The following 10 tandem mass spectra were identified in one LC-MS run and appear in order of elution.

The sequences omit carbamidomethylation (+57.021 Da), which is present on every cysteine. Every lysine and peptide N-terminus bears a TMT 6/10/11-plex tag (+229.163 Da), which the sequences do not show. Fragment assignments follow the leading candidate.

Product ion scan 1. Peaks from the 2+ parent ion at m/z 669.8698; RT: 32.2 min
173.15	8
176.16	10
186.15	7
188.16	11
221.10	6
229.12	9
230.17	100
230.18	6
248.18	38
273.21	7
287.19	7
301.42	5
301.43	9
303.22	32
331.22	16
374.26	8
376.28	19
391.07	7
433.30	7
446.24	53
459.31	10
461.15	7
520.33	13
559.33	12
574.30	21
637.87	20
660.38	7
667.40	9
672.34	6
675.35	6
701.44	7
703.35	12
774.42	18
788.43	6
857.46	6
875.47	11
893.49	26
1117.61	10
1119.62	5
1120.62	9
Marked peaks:
376.28,y1 +K
433.30,y2 +G
520.33,y3 +S
667.40,y4 +F
893.49,y6 +PE
331.22,b1 +T
446.24,b2 +D
672.34,b4 +PE
303.22,a1
230.17,tag ion
Possible peptides:
#1 TDPEFSGK (firm)
Chemical formula: C54[13C]8H97N11[15N]2O19
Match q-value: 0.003

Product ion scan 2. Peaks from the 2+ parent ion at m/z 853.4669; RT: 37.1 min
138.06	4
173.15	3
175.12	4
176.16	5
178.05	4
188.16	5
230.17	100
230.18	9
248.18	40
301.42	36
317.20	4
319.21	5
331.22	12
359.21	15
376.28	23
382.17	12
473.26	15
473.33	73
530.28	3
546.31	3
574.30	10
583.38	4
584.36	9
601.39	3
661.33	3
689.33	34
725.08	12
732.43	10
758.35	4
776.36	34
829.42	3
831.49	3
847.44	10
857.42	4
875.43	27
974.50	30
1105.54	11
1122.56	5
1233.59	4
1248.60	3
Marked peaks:
376.28,y1 +K
473.33,y2 +P
601.39,y3 +Q
732.43,y4 +M
831.49,y5 +V
359.21,b1 +E
473.26,b2 +N
574.30,b3 +T
689.33,b4 +D
776.36,b5 +S
875.43,b6 +V
974.50,b7 +V
1105.54,b8 +M
1233.59,b9 +Q
583.38,y3-H2O
584.36,y3-NH3
758.35,b5-H2O
857.42,b6-H2O
331.22,a1
546.31,a3
661.33,a4
847.44,a6
230.17,tag ion
Possible peptides:
#1 ENTDSVVMQPK (firm)
Chemical formula: C67[13C]8H126N16[15N]2O24S
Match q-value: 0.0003

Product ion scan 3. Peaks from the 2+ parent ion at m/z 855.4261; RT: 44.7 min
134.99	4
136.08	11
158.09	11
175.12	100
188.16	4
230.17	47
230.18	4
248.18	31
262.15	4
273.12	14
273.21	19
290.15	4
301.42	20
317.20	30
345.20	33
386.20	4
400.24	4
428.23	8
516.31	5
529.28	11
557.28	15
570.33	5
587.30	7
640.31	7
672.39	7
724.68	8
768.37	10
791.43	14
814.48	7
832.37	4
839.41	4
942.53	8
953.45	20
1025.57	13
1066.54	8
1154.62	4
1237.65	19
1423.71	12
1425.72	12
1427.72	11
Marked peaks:
175.12,y1 +R
290.15,y2 +D
516.31,y4 +LL
814.48,y7 +ANL
942.53,y8 +Q
345.20,b1 +D
158.09,y1-NH3
273.12,y2-NH3
386.20,y3-NH3
1025.57,y9-CH4SO
1154.62,y10-CH4SO
428.23,b2-CH4SO
557.28,b3-CH4SO
832.37,b5-CH4SO
317.20,a1
230.17,tag ion
Possible peptides:
#1 DM[+15.9949]EM[+15.9949]QANLLLDR (firm)
Chemical formula: C67[13C]4H121N18[15N]O25S2
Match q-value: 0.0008

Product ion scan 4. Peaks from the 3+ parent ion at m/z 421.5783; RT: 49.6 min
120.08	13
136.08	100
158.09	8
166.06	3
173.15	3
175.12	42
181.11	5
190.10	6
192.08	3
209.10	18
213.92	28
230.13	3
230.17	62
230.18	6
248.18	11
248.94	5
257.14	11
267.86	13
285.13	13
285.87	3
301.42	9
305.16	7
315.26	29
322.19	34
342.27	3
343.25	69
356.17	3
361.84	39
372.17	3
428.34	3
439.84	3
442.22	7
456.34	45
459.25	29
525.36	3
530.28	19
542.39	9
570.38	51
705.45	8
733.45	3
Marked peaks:
175.12,y1 +R
322.19,y2 +F
459.25,y3 +H
230.13,y3^2
530.28,y4 +A
343.25,b1 +I
456.34,b2 +L
570.38,b3 +N
733.45,b4 +Y
158.09,y1-NH3
305.16,y2-NH3
442.22,y3-NH3
315.26,a1
428.34,a2
542.39,a3
705.45,a4
181.11,int AH-CO
209.10,int AH
257.14,int HF-CO
285.13,int HF
356.17,int AHF
372.17,int YAH
120.08,immonium F
136.08,immonium Y
230.17,tag ion
Possible peptides:
#1 ILNYAHFR (firm)
Chemical formula: C57[13C]4H92N15[15N]O13
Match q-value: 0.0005

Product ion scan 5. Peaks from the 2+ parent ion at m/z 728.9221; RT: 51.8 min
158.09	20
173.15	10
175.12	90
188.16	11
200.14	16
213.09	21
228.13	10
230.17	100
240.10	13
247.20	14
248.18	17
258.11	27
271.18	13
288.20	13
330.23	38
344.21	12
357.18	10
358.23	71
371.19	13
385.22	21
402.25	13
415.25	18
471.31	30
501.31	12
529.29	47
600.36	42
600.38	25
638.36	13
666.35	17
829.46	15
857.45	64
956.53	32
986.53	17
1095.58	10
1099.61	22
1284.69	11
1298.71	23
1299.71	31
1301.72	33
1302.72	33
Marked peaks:
175.12,y1 +R
288.20,y2 +L
402.25,y3 +N
501.31,y4 +V
600.38,y5 +V
986.53,y8 +EQE
1099.61,y9 +L
358.23,b1 +Q
471.31,b2 +L
600.36,b3 +E
857.45,b5 +QE
956.53,b6 +V
158.09,y1-NH3
271.18,y2-NH3
385.22,y3-NH3
330.23,a1
829.46,a5
200.14,int NL-CO
228.13,int NL
240.10,int EQ-H2O
258.11,int EQ
357.18,int QEV
371.19,int LEQ
230.17,tag ion
Possible peptides:
#1 QLEQEVVNLR (firm)
Chemical formula: C60[13C]4H110N17[15N]O20
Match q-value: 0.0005

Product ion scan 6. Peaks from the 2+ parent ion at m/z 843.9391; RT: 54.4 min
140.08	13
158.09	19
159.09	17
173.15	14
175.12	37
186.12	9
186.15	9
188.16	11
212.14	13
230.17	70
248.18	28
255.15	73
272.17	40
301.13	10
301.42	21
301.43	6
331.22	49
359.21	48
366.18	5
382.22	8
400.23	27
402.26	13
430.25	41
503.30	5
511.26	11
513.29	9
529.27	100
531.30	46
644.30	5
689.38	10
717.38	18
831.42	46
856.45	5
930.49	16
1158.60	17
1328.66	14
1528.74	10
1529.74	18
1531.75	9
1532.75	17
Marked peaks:
175.12,y1 +R
272.17,y2 +P
400.23,y3 +Q
529.27,y4 +E
644.30,y5 +D
856.45,y7 +VL
1328.66,y11
359.21,b1 +E
430.25,b2 +A
531.30,b3 +T
717.38,b4 +W
831.42,b5 +N
930.49,b6 +V
1158.60,b8 +LD
158.09,y1-NH3
255.15,y2-NH3
382.22,y3-H2O
511.26,y4-H2O
513.29,b3-H2O
331.22,a1
402.26,a2
503.30,a3
689.38,a4
301.13,int WN
159.09,immonium W
230.17,tag ion
Possible peptides:
#1 EATWNVLDEQPR (firm)
Chemical formula: C71[13C]4H116N19[15N]O24
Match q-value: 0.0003

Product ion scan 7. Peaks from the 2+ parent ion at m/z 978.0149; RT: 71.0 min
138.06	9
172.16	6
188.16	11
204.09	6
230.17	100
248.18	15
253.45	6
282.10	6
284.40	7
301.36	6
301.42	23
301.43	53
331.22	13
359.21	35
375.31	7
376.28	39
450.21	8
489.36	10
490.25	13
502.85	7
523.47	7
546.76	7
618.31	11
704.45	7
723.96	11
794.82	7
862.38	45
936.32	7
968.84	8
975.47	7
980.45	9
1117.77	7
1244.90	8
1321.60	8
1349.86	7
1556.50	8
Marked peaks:
376.28,y1 +K
489.36,y2 +L
704.45,y4 +SQ
359.21,b1 +E
490.25,b2 +M
618.31,b3 +Q
862.38,b5 +ED
975.47,b6 +I
331.22,a1
230.17,tag ion
Possible peptides:
#1 EMQEDIFESQLK (firm)
Chemical formula: C80[13C]8H141N17[15N]2O28S
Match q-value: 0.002

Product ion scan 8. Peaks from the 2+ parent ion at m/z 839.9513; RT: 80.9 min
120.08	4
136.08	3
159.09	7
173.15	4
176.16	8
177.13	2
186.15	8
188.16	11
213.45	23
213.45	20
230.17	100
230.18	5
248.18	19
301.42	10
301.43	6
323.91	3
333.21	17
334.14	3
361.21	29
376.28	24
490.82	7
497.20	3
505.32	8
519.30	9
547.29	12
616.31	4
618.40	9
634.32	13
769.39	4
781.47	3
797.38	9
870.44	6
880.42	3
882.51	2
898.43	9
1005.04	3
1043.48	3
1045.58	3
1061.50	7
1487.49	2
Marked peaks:
376.28,y1 +K
505.32,y2 +E
618.40,y3 +L
781.47,y4 +Y
882.51,y5 +T
1045.58,y6 +Y
361.21,b1 +M
547.29,b2 +W
634.32,b3 +S
797.38,b4 +Y
898.43,b5 +T
1061.50,b6 +Y
616.31,b3-H2O
880.42,b5-H2O
1043.48,b6-H2O
333.21,a1
519.30,a2
769.39,a4
870.44,a5
136.08,immonium Y
159.09,immonium W
230.17,tag ion
Possible peptides:
#1 MWSYTYLEK (firm)
Chemical formula: C74[13C]8H121N13[15N]2O20S
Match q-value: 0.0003

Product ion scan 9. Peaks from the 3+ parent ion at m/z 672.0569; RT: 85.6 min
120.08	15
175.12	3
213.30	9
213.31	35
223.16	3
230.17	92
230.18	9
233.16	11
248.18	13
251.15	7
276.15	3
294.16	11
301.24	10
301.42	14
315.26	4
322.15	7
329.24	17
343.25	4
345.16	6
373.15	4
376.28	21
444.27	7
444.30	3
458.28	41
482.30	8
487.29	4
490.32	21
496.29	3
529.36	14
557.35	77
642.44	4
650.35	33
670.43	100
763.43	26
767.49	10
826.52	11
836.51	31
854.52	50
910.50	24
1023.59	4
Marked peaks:
376.28,y1 +K
490.32,y2 +N
650.35,y3 +C
763.43,y4 +L
910.50,y5 +F
1023.59,y6 +L
329.24,b1 +V
458.28,b2 +E
557.35,b3 +V
670.43,b4 +L
767.49,b5 +P
854.52,b6 +S
496.29,b7^2 +H
836.51,b6-H2O
487.29,b7-H2O^2
301.24,a1
529.36,a3
642.44,a4
826.52,a6
223.16,int HL-CO
251.15,int HL
322.15,int PSH
120.08,immonium F
230.17,tag ion
Possible peptides:
#1 VEVLPSHLFLCNK (firm)
Chemical formula: C87[13C]8H154N20[15N]2O23S
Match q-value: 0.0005

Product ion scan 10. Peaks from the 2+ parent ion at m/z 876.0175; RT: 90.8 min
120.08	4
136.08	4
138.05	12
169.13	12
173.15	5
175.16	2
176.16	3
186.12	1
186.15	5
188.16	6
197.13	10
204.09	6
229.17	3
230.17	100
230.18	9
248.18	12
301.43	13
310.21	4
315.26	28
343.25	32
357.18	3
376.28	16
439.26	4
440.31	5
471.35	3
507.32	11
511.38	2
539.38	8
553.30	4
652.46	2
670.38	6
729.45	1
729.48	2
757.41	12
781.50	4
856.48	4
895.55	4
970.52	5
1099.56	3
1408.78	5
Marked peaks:
376.28,y1 +K
507.32,y2 +M
670.38,y3 +Y
757.41,y4 +S
856.48,y5 +V
970.52,y6 +N
1099.56,y7 +E
1408.78,y10 +PVL
343.25,b1 +L
440.31,b2 +P
539.38,b3 +V
652.46,b4 +L
781.50,b5 +E
895.55,b6 +N
315.26,a1
511.38,a3
169.13,int PV-CO
197.13,int PV
310.21,int PVL
357.18,int LEN
439.26,int PVLE
553.30,int PVLEN
136.08,immonium Y
230.17,tag ion
Possible peptides:
#1 LPVLENVSYMK (firm)
Chemical formula: C75[13C]8H137N15[15N]2O21S
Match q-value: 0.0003

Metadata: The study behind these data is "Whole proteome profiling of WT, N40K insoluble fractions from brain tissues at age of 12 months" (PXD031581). The sample was obtained from Mus musculus. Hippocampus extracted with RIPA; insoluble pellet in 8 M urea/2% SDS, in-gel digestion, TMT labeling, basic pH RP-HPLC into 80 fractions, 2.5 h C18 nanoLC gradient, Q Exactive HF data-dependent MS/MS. Sample conditions: run type: fraction series; material: hippocampus; time: 12 months of age; extract: RIPA-insoluble fraction (8 M urea, 2% SDS); tmt mix: wild type and N40K transgenic; fraction: 32. Digest: trypsin. Which instrument and fragmentation? Q Exactive HF and HCD.